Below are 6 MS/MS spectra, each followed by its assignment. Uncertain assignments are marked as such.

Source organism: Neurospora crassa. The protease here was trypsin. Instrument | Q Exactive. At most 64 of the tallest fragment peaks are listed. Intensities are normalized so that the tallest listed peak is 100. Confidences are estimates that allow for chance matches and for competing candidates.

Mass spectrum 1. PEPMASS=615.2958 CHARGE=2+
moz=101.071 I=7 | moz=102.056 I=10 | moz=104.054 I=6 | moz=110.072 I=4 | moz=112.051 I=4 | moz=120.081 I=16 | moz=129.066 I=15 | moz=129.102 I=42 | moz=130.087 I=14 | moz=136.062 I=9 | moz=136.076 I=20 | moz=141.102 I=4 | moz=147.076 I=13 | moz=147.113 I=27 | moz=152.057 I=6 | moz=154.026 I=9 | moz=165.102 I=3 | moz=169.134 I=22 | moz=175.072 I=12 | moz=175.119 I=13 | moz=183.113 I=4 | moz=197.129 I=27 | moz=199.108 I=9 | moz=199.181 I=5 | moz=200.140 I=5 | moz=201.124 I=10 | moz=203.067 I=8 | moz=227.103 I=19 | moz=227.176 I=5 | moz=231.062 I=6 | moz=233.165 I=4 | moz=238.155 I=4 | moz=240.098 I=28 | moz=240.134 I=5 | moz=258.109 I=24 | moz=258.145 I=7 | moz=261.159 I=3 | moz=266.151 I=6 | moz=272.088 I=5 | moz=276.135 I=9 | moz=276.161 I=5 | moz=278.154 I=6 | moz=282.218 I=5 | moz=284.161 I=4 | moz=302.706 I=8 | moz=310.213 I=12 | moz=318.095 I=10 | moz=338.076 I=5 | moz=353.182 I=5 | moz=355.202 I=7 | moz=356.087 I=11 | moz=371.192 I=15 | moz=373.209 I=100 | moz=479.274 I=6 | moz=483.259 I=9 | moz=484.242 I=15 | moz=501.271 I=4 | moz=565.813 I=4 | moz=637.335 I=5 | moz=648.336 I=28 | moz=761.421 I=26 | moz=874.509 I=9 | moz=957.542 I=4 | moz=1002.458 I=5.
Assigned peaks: 147.113 -> y1; 373.209 -> y3; 501.271 -> y4; 648.336 -> y5; 761.421 -> y6; 874.509 -> y7; 175.072 -> b2; 356.087 -> b3; 129.102 -> y1-H2O; 130.087 -> y1-NH3; 258.145 -> y2-H2O; 355.202 -> y3-H2O; 483.259 -> y4-H2O; 484.242 -> y4-NH3; 957.542 -> y8-H3PO4; 479.274 -> y8-H3PO4^2; 258.109 -> b3-H3PO4; 338.076 -> b3-H2O; 371.192 -> b4-H3PO4; 147.076 -> a2; 199.108 -> int PE-CO; 199.181 -> int LI-CO; 227.103 -> int PE; 227.176 -> int LI; 233.165 -> int IF-CO; 261.159 -> int IF; 276.135 -> int FQ; 101.071 -> immonium Q; 102.056 -> immonium E; 120.081 -> immonium F
Candidate sequences:
  SST[Phospho]LIFQPEK 0.95
Modified residues: phosphorylation on T3
Source protein: Calcineurin binding protein (NCU01504, Q1K5K7)
Location: 243-252

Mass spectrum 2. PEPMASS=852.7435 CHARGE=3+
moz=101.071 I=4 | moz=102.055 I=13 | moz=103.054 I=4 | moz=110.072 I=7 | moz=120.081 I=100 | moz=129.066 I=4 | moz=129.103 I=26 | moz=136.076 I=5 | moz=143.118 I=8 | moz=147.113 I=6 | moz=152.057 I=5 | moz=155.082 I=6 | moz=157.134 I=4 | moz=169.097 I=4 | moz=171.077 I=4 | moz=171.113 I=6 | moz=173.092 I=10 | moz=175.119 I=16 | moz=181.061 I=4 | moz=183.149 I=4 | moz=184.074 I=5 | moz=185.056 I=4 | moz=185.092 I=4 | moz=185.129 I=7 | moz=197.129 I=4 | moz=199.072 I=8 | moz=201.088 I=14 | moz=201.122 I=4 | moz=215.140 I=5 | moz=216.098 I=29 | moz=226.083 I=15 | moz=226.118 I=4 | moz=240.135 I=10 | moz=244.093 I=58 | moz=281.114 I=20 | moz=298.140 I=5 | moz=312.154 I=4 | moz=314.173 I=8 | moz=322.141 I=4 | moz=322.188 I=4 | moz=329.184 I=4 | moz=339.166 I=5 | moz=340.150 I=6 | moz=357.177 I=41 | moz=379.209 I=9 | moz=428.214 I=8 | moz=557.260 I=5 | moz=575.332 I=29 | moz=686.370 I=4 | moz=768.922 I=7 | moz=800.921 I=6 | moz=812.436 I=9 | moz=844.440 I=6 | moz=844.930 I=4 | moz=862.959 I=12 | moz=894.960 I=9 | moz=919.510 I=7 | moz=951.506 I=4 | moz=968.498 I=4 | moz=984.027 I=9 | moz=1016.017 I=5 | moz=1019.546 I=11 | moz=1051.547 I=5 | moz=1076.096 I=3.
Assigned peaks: 175.119 -> y1; 322.188 -> y2; 379.209 -> y3; 575.332 -> y5; 244.093 -> b2; 357.177 -> b3; 428.214 -> b4; 557.260 -> b5; 800.921 -> y15-H3PO4^2; 844.440 -> y16-H3PO4^2; 894.960 -> y17-H3PO4^2; 951.506 -> y18-H3PO4^2; 1016.017 -> y19-H3PO4^2; 1051.547 -> y20-H3PO4^2; 226.083 -> b2-H2O; 339.166 -> b3-H2O; 340.150 -> b3-NH3; 216.098 -> a2; 329.184 -> a3; 155.082 -> int PG; 157.134 -> int LA-CO; 173.092 -> int AE-CO; 185.092 -> int SP; 185.129 -> int LA; 197.129 -> int PV; 201.088 -> int AE; 215.140 -> int LT; 314.173 -> int ELA; 102.055 -> immonium E; 120.081 -> immonium F
Candidate sequences:
  NELAELTSPTLTRPGSM[Oxidation]S[Phospho]PVGFR 0.75
  NELAELTSPTLTRPGS[Phospho]M[Oxidation]SPVGFR 0.15
Positional isomers that this scan does not fully resolve.
Source protein: Uncharacterized protein (NCU07192, Q1K5V2)
Location: 511-533

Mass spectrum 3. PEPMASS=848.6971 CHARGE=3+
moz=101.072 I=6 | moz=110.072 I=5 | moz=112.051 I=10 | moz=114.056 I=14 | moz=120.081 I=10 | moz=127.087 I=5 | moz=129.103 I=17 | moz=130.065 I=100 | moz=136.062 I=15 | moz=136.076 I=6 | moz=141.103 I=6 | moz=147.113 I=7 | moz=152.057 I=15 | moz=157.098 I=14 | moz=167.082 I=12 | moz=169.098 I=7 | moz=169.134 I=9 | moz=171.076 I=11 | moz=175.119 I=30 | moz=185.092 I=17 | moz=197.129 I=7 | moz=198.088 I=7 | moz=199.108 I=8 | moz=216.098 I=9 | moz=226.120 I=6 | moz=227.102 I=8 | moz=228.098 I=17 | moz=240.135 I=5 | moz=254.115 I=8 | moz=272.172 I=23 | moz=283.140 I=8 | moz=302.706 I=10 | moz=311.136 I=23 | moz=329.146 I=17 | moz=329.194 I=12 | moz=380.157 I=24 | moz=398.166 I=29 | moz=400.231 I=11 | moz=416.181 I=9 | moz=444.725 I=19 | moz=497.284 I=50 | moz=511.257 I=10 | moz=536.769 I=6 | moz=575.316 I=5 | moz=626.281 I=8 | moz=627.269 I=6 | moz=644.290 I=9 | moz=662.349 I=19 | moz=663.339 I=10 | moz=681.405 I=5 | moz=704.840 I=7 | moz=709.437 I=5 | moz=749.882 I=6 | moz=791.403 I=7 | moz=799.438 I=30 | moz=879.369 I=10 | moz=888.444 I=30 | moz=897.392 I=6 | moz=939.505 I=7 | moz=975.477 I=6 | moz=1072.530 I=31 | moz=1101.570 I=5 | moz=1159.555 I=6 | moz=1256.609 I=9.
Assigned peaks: 175.119 -> y1; 272.172 -> y2; 575.316 -> y5; 662.349 -> y6; 888.444 -> y8; 444.725 -> y8^2; 975.477 -> y9; 1072.530 -> y10; 536.769 -> y10^2; 1159.555 -> y11; 1256.609 -> y12; 114.056 -> b1; 228.098 -> b2; 329.146 -> b3; 416.181 -> b4; 644.290 -> b6; 311.136 -> b3-H2O; 398.166 -> b4-H2O; 511.257 -> b5-H2O; 626.281 -> b6-H2O; 627.269 -> b6-NH3
Candidate sequences:
  [Acetyl]-ANTSLDMASSTS[Phospho]PSPSPESTTTPR 0.60
  [Acetyl]-ANTSLDMASS[Phospho]TSPSPSPESTTTPR 0.15
  [Acetyl]-ANTSLDMAS[Phospho]STSPSPSPESTTTPR 0.15
  [Acetyl]-ANTSLDMASST[Phospho]SPSPSPESTTTPR 0.10
Positional isomers that this scan does not fully resolve.
Source protein: Nitrite reductase [NAD(P)H] (nit-6, P38681)
Location: 2-25

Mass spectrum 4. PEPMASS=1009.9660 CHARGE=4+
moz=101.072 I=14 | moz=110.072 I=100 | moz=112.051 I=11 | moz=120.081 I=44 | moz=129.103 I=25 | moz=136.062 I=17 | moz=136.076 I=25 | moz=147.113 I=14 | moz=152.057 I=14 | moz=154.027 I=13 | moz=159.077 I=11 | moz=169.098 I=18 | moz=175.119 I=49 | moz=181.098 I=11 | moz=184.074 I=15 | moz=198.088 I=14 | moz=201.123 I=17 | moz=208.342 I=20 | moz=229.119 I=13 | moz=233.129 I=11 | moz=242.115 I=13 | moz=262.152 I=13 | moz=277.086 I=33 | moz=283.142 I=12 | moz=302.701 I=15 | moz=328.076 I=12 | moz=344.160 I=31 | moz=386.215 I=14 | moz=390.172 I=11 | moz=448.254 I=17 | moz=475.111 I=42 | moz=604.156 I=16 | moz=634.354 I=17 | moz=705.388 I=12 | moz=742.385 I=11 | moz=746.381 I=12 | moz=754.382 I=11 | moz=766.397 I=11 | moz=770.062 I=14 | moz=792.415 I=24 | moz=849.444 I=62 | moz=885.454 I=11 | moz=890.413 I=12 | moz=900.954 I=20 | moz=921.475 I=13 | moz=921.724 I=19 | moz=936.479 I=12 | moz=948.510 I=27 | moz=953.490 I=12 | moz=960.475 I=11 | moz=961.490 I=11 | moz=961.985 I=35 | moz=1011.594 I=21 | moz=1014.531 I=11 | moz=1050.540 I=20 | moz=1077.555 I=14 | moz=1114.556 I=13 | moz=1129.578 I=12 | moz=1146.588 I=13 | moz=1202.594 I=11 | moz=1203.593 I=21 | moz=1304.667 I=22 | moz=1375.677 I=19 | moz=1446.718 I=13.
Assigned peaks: 175.119 -> y1; 262.152 -> y2; 448.254 -> y4; 634.354 -> y6; 705.388 -> y7; 792.415 -> y8; 849.444 -> y9; 948.510 -> y10; 1077.555 -> y11; 159.077 -> b2; 1146.588 -> y12-H3PO4; 1203.593 -> y13-H3PO4; 1375.677 -> y15-H3PO4; 1446.718 -> y16-H3PO4; 242.115 -> b3-H3PO4; 1129.578 -> b22-H3PO4^2; 101.072 -> immonium Q; 110.072 -> immonium H; 136.076 -> immonium Y
Candidate sequences:
  SAT[Phospho]PYGQNHAGSAIPRPVLETQHAATGS[Phospho]EVGSASVSVSR 0.60
  SATPYGQNHAGS[Phospho]AIPRPVLETQHAATGS[Phospho]EVGSASVSVSR 0.10
  SAT[Phospho]PYGQNHAGSAIPRPVLETQHAAT[Phospho]GSEVGSASVSVSR 0.05
Positional isomers that this scan does not fully resolve.

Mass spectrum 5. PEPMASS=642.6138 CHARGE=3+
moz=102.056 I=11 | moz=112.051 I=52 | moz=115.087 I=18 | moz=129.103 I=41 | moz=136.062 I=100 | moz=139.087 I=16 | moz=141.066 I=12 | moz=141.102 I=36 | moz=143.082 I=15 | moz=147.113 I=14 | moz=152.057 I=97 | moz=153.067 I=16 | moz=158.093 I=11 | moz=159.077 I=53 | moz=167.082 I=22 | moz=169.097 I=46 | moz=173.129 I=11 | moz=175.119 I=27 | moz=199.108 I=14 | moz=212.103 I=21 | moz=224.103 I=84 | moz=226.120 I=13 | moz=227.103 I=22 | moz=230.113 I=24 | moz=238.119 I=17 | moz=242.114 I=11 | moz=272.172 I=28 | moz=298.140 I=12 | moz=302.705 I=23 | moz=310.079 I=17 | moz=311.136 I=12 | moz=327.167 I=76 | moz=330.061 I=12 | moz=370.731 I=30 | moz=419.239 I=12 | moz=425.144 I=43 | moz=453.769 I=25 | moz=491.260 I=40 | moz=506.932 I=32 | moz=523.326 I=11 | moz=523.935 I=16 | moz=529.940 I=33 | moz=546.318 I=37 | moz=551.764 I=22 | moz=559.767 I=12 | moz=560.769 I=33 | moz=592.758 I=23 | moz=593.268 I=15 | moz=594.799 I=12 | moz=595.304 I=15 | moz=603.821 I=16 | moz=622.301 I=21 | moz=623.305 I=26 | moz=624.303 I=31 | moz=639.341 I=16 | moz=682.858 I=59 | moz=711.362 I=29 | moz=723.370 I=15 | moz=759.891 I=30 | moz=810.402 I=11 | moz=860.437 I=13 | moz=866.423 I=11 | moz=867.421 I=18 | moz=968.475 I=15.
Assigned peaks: 175.119 -> y1; 272.172 -> y2; 370.731 -> y6^2; 143.082 -> b2; 310.079 -> b3; 158.093 -> y1-NH3; 453.769 -> y8-H3PO4^2; 603.821 -> y11-H3PO4^2; 639.341 -> y12-H3PO4^2; 682.858 -> y13-H3PO4^2; 711.362 -> y14-H3PO4^2; 759.891 -> y15-H3PO4^2; 212.103 -> b3-H3PO4; 115.087 -> a2; 224.103 -> int PGS-H2O; 242.114 -> int PGS
Candidate sequences:
  AAS[Phospho]PGSADNAPS[Phospho]PSKRPR 0.95
Modified residues: phosphorylation on S3 and phosphorylation on S12
Source protein: SOM1 protein (NCU05791, V5IKI4)
Location: 263-280

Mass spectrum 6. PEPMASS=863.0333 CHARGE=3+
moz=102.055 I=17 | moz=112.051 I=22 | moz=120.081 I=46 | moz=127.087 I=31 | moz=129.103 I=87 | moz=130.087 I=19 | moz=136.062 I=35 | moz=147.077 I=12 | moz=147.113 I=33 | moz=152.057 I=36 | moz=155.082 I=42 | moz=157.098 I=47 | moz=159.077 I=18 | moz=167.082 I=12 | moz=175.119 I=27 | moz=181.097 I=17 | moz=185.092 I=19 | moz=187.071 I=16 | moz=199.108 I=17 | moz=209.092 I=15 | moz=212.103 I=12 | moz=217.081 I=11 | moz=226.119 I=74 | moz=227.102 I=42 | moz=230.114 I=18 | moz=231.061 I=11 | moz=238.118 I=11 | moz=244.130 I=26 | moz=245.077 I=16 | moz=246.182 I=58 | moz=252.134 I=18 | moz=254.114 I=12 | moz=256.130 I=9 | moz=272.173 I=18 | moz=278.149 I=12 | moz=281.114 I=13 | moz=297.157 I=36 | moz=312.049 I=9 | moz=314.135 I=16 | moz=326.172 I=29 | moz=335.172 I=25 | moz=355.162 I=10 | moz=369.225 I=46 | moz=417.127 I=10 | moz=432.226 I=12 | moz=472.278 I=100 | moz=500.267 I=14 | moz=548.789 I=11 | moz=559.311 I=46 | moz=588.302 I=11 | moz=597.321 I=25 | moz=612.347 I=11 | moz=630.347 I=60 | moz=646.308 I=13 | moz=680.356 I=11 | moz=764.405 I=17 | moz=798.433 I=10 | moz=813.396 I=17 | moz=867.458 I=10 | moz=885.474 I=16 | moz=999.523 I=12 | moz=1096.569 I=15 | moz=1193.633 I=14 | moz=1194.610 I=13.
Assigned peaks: 147.113 -> y1; 246.182 -> y2; 472.278 -> y4; 559.311 -> y5; 630.347 -> y6; 157.098 -> b2; 244.130 -> b3; 130.087 -> y1-NH3; 798.433 -> y8-H3PO4; 885.474 -> y9-H3PO4; 226.119 -> b3-H2O; 297.157 -> b4-H2O; 129.103 -> a2; 159.077 -> int SA; 167.082 -> int PS-H2O; 185.092 -> int PS; 187.071 -> int DA; 199.108 -> int PE-CO; 209.092 -> int PE-H2O; 217.081 -> int ES; 227.102 -> int PE; 231.061 -> int DD; 238.118 -> int SAP-H2O; 245.077 -> int DE; 256.130 -> int SAP; 314.135 -> int SPE; 326.172 -> int PEV; 417.127 -> int DADD; 102.055 -> immonium E
Candidate sequences:
  GVSAPSSTTGVDADDDESS[Phospho]VASPEVK 0.60
  GVSAPSSTTGVDADDDES[Phospho]SVASPEVK 0.25
Positional isomers that this scan does not fully resolve.
Source protein: Uncharacterized protein (NCU03083, Q7SDS7)
Location: 175-200